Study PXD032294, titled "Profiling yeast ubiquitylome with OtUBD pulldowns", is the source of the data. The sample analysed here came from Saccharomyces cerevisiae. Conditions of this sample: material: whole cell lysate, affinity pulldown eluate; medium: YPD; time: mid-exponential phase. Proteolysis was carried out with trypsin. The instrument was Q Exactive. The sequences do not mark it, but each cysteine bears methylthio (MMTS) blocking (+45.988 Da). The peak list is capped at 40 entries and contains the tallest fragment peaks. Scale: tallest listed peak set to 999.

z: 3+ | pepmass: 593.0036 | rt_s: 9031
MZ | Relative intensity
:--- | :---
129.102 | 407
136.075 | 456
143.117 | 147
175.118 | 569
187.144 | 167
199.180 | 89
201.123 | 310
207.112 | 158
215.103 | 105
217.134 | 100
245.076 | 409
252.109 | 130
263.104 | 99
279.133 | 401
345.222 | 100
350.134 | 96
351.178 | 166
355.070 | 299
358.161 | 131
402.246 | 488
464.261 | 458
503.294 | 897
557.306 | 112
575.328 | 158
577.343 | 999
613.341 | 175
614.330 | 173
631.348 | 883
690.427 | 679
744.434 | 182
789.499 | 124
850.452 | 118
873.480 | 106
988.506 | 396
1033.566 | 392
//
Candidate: HNVLLIVDEIQTGIGR (firm, 99%)
Calculated monoisotopic mass: 1775.9894 Da; Explained intensity: 71%; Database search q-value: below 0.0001; From protein: Ornithine aminotransferase (CAR2, P07991); Protein positions: 234-249; Taxon: Saccharomyces cerevisiae; Observed mass: 1775.989 Da; Order not shown by the fragments: H1-N2, I14-G15
Assigned peaks:
- y1 +R, 175.118
- y3 +IG, 345.222
- y4 +G, 402.246
- y5 +T, 503.294
- y6 +Q, 631.348
- y7 +I, 744.434
- y8 +E, 873.480
- y9 +D, 988.506
- b2 +HN, 252.109
- b3 +V, 351.178
- b4 +L, 464.261
- b5 +L, 577.343
- b6 +I, 690.427
- b7 +V, 789.499
- b9 +DE, 1033.566
- y6-H2O, 613.341
- y6-NH3, 614.330
- internal VD, 215.103
- internal DE, 245.076
- internal DEI, 358.161